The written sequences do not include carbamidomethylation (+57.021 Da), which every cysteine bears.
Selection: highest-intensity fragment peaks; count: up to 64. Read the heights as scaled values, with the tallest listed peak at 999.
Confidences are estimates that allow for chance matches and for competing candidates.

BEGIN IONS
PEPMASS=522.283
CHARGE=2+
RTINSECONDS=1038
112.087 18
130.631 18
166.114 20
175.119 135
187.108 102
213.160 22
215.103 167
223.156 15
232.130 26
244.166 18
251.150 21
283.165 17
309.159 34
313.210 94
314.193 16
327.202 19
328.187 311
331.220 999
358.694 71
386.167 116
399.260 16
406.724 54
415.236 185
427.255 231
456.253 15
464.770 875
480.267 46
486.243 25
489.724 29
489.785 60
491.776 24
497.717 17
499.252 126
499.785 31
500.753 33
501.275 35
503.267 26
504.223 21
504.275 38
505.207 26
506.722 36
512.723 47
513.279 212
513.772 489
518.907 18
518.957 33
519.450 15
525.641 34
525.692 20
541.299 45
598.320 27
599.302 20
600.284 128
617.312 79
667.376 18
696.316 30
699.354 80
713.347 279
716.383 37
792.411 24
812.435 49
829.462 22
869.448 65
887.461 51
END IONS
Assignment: DVLVNGDRR
Confidence in the match: confident
Molecular formula: C42H74N16O15 | Calculated mass: 1042.5520 Da | Explained intensity: 85% | Cleavages seen: 8 of 8 | Neutral mass: 1042.551 Da | Residues whose order the peaks leave open: none
Peak assignments: 112.09 imm(R-17), 175.12 y1, 187.11 a2, 213.16 VL internal, 215.10 b2, 309.16 y5^2, 313.21 y2-18, 314.19 y2-17, 327.20 LVN internal, 328.19 b3, 331.22 y2, 358.69 y6^2, 386.17 VNGD internal, 399.26 a4, 406.72 y7-17^2, 415.24 y7^2, 427.26 b4, 456.25 y8-17^2, 464.77 y8^2, 486.24 y4-17, 503.27 y4, 513.28 precursor-18^2, 513.77 precursor-17^2, 541.30 b5, 598.32 b6, 599.30 y5-18, 600.28 y5-17, 617.31 y5, 696.32 b7-17, 699.35 y6-17, 713.35 b7, 716.38 y6, 812.44 y7-17, 829.46 y7, 869.45 b8

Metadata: Experimental condition: run type: standard. Frag. method: HCD. The sample consists of synthetic peptides.